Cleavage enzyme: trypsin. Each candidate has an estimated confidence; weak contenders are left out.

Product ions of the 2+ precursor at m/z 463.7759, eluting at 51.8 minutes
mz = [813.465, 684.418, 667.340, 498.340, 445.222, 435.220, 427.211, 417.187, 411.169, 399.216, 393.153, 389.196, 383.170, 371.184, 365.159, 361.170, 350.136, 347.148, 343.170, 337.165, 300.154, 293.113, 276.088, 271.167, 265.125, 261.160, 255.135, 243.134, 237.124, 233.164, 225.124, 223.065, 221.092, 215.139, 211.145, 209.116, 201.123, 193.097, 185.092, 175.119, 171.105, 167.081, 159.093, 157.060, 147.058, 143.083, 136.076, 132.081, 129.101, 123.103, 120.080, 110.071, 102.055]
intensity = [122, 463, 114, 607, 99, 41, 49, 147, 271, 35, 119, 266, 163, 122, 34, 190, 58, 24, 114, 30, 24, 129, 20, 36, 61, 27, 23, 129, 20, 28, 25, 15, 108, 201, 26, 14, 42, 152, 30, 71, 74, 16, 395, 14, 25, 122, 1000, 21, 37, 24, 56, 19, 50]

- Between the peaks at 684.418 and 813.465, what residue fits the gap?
  The step is 129.047; glutamate (E) has residue mass 129.043 and matches it.

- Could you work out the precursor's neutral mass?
  From (m/z − 1.00728) × 2 we get 925.537 Da.

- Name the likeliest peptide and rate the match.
  LEWPLIR
Est. probability: 0.90

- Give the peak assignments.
  175.12 y1; 498.34 y4; 684.42 y5; 813.47 y6; 243.13 b2; 225.12 b2-H2O; 215.14 a2; 102.06 E immonium; 159.09 W immonium